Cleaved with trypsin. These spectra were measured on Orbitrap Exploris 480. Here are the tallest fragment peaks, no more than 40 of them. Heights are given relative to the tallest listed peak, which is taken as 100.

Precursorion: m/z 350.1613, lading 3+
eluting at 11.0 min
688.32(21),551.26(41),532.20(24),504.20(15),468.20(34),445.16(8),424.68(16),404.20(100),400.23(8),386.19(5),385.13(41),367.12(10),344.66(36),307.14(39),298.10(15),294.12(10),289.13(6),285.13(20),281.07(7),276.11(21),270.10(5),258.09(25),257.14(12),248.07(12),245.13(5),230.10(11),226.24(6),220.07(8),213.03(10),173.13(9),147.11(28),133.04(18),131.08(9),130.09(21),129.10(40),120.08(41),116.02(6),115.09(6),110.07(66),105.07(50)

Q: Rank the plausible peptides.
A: LSC[+57.0215]HFPC[+57.0215]K (firm)

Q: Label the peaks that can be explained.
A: Imm-H (110.07), Imm-F (120.08), y1-H2O+ (129.10), y1-NH3+ (130.09), Imm-C(cam) (133.04), y1+ (147.11), a2+ (173.13), internal SC[+57.0215]-CO (220.07), internal PC[+57.0215]-CO (230.10), internal FP (245.13), internal SC[+57.0215] (248.07), internal HF-CO (257.14), internal PC[+57.0215] (258.09), internal C[+57.0215]H-CO (270.10), internal HF (285.13), y2-H2O+ (289.13), internal C[+57.0215]H (298.10), y2+ (307.14), y5++ (344.66), internal SC[+57.0215]H-H2O (367.12), internal SC[+57.0215]H (385.13), y3-H2O+ (386.19), y3+ (404.20), y6++ (424.68), internal C[+57.0215]HF (445.16), y7++ (468.20), internal SC[+57.0215]HF (532.20), y4+ (551.26), y5+ (688.32)

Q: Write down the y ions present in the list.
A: y1, y2, y3, y4, y5, y6 and y7.

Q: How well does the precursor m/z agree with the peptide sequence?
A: Calculated m/z: 350.1616; error: -0.9 ppm.